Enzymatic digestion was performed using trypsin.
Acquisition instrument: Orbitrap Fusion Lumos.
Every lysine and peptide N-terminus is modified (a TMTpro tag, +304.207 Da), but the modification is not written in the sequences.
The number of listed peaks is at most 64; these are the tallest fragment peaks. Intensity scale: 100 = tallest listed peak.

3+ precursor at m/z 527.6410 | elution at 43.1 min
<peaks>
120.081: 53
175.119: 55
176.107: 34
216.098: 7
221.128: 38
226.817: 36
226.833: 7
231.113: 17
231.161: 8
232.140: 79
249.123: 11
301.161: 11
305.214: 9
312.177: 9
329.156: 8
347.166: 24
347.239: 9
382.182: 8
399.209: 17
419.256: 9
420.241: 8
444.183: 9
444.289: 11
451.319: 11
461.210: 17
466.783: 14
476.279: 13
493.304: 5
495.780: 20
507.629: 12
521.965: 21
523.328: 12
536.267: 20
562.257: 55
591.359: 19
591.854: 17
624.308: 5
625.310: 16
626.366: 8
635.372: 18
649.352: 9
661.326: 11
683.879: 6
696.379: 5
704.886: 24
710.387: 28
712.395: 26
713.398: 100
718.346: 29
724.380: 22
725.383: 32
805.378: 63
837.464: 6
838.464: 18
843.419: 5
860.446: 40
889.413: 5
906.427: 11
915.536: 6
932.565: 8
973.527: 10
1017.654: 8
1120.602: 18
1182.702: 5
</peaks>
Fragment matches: 175.12 y1 | 312.18 y2 | 399.21 y3 | 536.27 y4 | 649.35 y5 | 860.45 y7 | 973.53 y8 | 1120.60 y9 | 231.16 b1++ | 932.57 b5 | 466.78 b5++ | 523.33 b6++ | 1182.70 b7 | 591.85 b7++ | 635.37 b8++ | 382.18 y3-NH3 | 843.42 y7-NH3 | 591.36 b2-NH3 | 915.54 b5-NH3 | 626.37 b8-H2O++ | 521.97 precursor-NH3+++ | 120.08 F immonium | 305.21 cleaved tag
Candidate: RFLPNLHSHR
Assignment confidence: 99%
Also possible: none found
Calculated mass: 1579.9020 Da; Precursor error: -0.5 ppm; Share of listed intensity explained: 31%; Bonds covered: 8 of 9; Observed mass: 1579.901 Da